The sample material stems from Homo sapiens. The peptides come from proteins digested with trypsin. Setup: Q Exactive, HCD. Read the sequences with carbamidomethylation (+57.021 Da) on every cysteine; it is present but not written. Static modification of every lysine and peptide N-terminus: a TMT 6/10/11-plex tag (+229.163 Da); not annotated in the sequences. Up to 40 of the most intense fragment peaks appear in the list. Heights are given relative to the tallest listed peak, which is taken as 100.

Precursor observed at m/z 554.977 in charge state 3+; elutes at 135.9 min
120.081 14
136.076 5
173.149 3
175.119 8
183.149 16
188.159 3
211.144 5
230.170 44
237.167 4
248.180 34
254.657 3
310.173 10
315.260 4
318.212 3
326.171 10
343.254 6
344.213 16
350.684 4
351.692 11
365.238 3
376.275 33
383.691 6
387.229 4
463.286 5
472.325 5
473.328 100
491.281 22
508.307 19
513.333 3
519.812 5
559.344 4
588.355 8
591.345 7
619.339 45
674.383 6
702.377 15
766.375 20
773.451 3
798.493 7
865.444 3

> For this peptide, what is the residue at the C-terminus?
K = lysine.

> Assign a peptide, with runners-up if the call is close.
NFQM(ox)VPLDPK
Posterior probability: 0.90
Lower-ranked matches: none in contention

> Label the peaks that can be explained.
imm. F at 120.081, int. PL-CO at 183.149, int. PL at 211.144, cleaved tag at 230.170, y2^2 at 237.167, int. PLD at 326.171, b1 at 344.213, y1 at 376.275, a2 at 463.286, y2 at 473.328, b2 at 491.281, y3 at 588.355, a3 at 591.345, b3 at 619.339, b4-CH4SO at 702.377, b4 at 766.375, y5 at 798.493, b5 at 865.444